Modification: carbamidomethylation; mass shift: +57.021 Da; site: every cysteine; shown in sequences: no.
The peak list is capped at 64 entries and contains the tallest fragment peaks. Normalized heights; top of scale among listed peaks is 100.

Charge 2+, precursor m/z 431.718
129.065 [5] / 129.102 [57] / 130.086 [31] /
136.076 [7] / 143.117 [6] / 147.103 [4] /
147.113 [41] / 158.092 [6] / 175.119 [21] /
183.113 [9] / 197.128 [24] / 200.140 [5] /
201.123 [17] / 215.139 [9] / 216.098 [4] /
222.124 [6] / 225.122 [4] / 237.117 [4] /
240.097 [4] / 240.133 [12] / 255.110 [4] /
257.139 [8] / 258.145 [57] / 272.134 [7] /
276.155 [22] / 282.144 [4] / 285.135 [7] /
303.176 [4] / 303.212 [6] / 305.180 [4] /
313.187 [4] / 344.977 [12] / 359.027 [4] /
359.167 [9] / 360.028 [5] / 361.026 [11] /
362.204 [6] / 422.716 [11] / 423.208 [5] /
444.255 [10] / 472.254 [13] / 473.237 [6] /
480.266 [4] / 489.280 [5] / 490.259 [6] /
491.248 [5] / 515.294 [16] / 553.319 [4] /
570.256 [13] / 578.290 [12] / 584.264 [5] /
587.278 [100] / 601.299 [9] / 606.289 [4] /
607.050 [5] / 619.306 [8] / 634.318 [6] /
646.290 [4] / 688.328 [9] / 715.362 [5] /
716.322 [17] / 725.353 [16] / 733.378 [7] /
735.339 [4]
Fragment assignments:
m/z 587.28: b5
m/z 258.15: y2-H2O
m/z 129.10: y1-H2O
m/z 147.11: y1
m/z 130.09: y1-NH3
m/z 276.16: y2
m/z 201.12: int. SI
m/z 716.32: b6
m/z 472.25: b4
m/z 570.26: b5-NH3
m/z 422.72: p-H2O^2
m/z 444.26: a4
m/z 183.11: int. SI-H2O
m/z 359.17: b3
m/z 688.33: a6
m/z 272.13: b2
m/z 285.14: b5-H2O^2
m/z 423.21: p-NH3^2
m/z 255.11: b2-NH3
Peptide matches:
1. RDSIDEK, probability 95%
Modified residues: none
Protein match: DnaJ homolog subfamily C member 16 (DNAJC16, Q9Y2G8)
Residues: 135-141
Species: Homo sapiens
Measured neutral mass: 861.421 Da

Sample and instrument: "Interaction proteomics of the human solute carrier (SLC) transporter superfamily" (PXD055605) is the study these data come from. Organism: Homo sapiens. Conditions of this sample: strain: HEK 293 Jump In T-REx; material: cells; genotype: overexpression of strep-HA-tagged SLC15A3; treatment: doxycycline induction; dose: 1 µg/mL doxycycline; time: 24 h induction; medium: high-glucose DMEM with 10% FBS; extract: StrepTactin affinity purification. Digested with trypsin. Fragmentation by HCD; spectra measured on Q Exactive.